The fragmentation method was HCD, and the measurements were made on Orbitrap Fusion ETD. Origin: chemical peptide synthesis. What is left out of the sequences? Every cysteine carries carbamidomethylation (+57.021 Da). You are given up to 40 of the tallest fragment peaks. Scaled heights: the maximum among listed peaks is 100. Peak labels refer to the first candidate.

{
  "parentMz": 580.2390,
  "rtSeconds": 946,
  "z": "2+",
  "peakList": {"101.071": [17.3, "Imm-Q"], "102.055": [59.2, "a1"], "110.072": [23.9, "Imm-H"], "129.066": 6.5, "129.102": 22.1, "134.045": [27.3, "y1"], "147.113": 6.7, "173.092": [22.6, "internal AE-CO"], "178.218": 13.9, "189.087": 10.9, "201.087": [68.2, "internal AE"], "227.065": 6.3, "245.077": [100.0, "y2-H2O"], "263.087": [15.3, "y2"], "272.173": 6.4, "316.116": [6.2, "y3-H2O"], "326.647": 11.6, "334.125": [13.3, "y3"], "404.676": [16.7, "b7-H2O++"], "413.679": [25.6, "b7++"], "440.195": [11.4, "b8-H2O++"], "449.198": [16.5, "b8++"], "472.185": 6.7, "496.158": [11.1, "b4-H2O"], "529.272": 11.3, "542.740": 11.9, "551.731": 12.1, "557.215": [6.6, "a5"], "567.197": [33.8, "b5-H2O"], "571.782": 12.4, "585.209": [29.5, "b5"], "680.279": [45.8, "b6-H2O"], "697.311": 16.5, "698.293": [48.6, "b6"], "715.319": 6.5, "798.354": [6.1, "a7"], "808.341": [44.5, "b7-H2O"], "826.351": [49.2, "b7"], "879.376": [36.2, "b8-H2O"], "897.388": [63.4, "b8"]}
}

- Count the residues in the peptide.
  10 residues.

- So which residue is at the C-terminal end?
  It is aspartate (D).

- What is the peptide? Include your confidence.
  ECSHALQAED [99%]

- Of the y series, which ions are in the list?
  y1, y2 and y3.

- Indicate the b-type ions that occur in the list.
  b5, b6, b7 and b8.

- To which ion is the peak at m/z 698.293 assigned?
  m/z: 698.293 | Ion: b6 | Description: the first 6 residues (ECSHAL), charge 1+